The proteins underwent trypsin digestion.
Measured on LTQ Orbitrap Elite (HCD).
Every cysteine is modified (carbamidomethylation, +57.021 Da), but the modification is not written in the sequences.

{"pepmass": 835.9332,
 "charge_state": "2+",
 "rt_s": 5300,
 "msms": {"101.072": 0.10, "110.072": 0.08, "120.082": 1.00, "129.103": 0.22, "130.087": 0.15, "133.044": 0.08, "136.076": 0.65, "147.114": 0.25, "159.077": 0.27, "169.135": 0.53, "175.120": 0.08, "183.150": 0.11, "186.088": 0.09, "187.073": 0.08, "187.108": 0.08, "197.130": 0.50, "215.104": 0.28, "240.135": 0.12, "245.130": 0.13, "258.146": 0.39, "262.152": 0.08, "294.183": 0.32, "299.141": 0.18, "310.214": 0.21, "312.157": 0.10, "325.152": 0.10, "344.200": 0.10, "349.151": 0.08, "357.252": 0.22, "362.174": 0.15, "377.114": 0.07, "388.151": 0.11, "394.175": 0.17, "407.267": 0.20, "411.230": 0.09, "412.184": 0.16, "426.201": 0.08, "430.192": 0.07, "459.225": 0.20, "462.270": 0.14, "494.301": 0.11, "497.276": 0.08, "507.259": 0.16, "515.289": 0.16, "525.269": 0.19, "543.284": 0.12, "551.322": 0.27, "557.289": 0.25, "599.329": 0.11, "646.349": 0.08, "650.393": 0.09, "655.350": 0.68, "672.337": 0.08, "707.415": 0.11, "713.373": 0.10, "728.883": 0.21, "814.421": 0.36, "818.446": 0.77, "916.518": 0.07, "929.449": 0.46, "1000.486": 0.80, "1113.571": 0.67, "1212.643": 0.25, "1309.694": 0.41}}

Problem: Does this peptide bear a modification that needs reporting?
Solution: No, there is none to report.

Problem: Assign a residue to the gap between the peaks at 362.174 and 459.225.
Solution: A gap of 97.051 fits proline (P), residue mass 97.053.

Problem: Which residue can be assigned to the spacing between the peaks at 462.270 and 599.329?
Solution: A gap of 137.059 fits histidine (H), residue mass 137.059.

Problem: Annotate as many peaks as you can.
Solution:
* 175.12 = y1
* 262.15 = y2
* 462.27 = y4
* 599.33 = y5
* 713.37 = y6
* 814.42 = y7
* 929.45 = y8
* 1000.49 = y9
* 1113.57 = y10
* 557.29 = y10^2+
* 1212.64 = y11
* 1309.69 = y12
* 655.35 = y12^2+
* 728.88 = y13^2+
* 215.10 = b2
* 362.17 = b3
* 459.23 = b4
* 646.35 = y12-18^2+
* 187.11 = a2
* 159.08 = int AD-28
* 169.14 = int PV-28
* 187.07 = int AD
* 197.13 = int PV
* 245.13 = int FP
* 310.21 = int PVL
* 344.20 = int FPV
* 110.07 = Imm-H
* 120.08 = Imm-F

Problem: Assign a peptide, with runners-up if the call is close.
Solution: VDFPVLADTNHSLSR (confidence 99%)